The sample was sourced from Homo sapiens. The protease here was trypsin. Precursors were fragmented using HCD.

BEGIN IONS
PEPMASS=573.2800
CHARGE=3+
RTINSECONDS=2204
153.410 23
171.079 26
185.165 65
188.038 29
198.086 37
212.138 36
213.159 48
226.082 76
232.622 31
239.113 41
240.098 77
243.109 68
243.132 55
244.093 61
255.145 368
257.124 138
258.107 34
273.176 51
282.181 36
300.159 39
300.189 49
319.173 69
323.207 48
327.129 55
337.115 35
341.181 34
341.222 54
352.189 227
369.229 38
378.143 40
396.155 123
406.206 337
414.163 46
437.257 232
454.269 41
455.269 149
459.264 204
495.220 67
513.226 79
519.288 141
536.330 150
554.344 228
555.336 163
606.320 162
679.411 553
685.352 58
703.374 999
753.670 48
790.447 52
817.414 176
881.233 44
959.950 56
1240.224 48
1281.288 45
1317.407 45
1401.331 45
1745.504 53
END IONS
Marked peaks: y3 319.17, y4 406.21, y5 519.29, y6 606.32, y7 703.37, y7^2 352.19, y8 817.41, b2 244.09, b2-18 226.08, b3-18 327.13, b4-18 414.16, b5-18 513.23, internal SVL-18 282.18, internal SVL 300.19
Likeliest peptide: ENTSVLQ[+0.9840]QNPSLSGSR (toss-up, 55%); else ENTSVLQQ[+0.9840]NPSLSGSR (long shot, 30%); else ENTSVLQQNPSLSGSR via the M+1 peak (long shot, 5%)
From protein: Transcription initiation factor TFIID subunit 8 (TAF8, Q7Z7C8)